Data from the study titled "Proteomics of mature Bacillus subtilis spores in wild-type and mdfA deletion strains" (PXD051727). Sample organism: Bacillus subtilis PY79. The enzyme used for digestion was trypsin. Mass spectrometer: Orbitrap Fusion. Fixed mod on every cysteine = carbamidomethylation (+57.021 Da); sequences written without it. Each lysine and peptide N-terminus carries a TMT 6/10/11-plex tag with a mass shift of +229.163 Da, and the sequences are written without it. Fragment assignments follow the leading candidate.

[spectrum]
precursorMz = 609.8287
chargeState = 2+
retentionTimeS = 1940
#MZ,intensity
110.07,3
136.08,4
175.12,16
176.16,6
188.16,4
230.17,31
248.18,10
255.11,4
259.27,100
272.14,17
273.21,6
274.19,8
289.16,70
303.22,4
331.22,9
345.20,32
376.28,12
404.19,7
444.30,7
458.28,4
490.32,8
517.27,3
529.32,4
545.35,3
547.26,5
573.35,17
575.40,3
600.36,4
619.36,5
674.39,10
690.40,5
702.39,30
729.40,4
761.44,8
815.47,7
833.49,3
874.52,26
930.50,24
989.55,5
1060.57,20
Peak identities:
| m/z | ion |
|---|---|
| 175.12 | y(1) |
| 230.17 | intact tag |
| 272.14 | y(2)-NH3 |
| 289.16 | y(2) |
| 303.22 | a(1) |
| 331.22 | b(1) |
| 404.19 | y(3) |
| 444.30 | b(2) |
| 517.27 | y(4) |
| 545.35 | a(3) |
| 573.35 | b(3) |
| 674.39 | a(4) |
| 702.39 | b(4) |
| 815.47 | b(5) |
| 930.50 | b(6) |
Plausible peptides: {"TLEEIN[Deamidated]NR": "99%"}
Mods: deamidation on N6 | Backbone bonds with an ion: 7 of 7 | Measured neutral mass: 1217.643 Da | Order taken from the database: none